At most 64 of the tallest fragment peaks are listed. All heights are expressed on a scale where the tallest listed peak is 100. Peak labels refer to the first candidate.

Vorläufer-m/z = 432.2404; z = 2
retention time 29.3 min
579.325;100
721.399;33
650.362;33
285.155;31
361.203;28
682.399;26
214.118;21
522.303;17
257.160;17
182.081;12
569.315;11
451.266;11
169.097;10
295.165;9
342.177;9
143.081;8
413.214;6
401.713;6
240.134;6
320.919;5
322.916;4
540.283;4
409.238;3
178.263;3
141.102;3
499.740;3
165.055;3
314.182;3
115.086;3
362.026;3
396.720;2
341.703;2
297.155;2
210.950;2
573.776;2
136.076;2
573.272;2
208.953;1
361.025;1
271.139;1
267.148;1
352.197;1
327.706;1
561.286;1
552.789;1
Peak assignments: y1 +Y = 182.081 | y3 +IR = 451.266 | y4 +Q = 579.325 | y5 +A = 650.362 | y6 +A = 721.399 | y6++ = 361.203 | y7++ +A = 396.720 | b2 +AA = 143.081 | b3 +A = 214.118 | b4 +A = 285.155 | b5 +Q = 413.214 | b7 +IR = 682.399 | b7++ = 341.703 | b4-H2O = 267.148 | a2 = 115.086 | a4 = 257.160 | int AAQ = 271.139 | int AAAQ = 342.177 | Imm-Y = 136.076
Best match: AAAAQIRY, 95%
Modifications: none
Calculated monoisotopic mass: 862.4661 Da
Precursor error: +0.2 ppm
Share of listed intensity explained: 76%
Backbone bonds with an ion: 6 of 7
Protein's organism: Homo sapiens
Measured neutral mass: 862.466 Da
Order not fixed by the main ion series: I6-R7

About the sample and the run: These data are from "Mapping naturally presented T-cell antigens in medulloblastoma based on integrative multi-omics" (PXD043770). The sample originates from Homo sapiens. The sample: material: brain tumor tissue; clinical group: medulloblastoma; extract: HLA class I immunoprecipitation (W6/32). There was no protease digestion in this experiment. Fragmentation by CID; spectra measured on Orbitrap Fusion Lumos.